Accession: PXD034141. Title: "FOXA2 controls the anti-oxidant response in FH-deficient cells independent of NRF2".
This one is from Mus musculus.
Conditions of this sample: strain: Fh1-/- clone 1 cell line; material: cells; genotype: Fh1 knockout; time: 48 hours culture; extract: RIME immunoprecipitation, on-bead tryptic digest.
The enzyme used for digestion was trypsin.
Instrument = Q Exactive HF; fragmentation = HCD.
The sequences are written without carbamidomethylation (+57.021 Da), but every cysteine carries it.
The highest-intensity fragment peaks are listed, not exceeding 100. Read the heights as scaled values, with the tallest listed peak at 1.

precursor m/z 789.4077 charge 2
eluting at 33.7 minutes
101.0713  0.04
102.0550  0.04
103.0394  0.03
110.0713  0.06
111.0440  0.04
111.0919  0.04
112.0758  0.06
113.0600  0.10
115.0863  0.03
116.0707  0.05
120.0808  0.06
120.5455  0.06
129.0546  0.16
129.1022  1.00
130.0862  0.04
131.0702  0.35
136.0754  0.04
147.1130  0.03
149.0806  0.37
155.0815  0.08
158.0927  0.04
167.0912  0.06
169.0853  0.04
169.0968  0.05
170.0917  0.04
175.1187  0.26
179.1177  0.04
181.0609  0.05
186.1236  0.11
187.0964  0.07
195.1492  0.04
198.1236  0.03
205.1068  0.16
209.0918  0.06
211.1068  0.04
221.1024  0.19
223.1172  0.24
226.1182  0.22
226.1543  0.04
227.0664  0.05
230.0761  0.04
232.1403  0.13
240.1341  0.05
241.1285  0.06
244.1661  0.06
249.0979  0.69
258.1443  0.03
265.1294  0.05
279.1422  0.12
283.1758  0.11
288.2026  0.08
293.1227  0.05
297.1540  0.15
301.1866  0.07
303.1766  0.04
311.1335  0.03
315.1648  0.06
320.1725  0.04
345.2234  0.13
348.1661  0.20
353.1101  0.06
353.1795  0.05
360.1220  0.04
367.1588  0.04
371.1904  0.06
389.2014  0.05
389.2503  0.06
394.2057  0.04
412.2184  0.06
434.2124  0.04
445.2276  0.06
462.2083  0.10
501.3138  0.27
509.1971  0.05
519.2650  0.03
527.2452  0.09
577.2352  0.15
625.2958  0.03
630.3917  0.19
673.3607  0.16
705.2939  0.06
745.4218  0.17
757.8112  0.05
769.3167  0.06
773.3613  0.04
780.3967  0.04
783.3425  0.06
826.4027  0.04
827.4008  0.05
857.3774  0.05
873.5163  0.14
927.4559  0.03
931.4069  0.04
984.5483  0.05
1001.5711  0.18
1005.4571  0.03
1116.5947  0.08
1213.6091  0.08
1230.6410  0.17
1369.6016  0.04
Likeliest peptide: [Gln->pyro-Glu]-QHVNDQKDQLTLR
Match confidence: secure, 99%
Chemical formula: C66H108N22O23 | Theoretical neutral mass: 1576.7958 Da | Precursor mass error: +3.2 ppm | Backbone bonds with an ion: 10 of 12 | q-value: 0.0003 | Protein: Cingulin (Cgn, P59242) | Residues: 1082-1094 | Precursor neutral mass: 1576.801 Da
Annotation:
| m/z | ion |
|---|---|
| 249.10 | b2 |
| 175.12 | y1 |
| 348.17 | b3 |
| 630.39 | y5 |
| 221.10 | a2 |
| 1001.57 | y8 |
| 1230.64 | y10 |
| 745.42 | y6 |
| 577.24 | b5 |
| 873.52 | y7 |
| 462.21 | b4 |
| 1116.59 | y9 |
| 288.20 | y2 |
| 1213.61 | y10-NH3 |
| 389.25 | y3 |
| 705.29 | b6 |
| 110.07 | immonium H |
| 984.55 | y8-NH3 |
| 434.21 | a4 |
| 158.09 | y1-NH3 |
| 101.07 | immonium Q |
| 320.17 | a3 |
| 780.40 | precursor-H2O++ |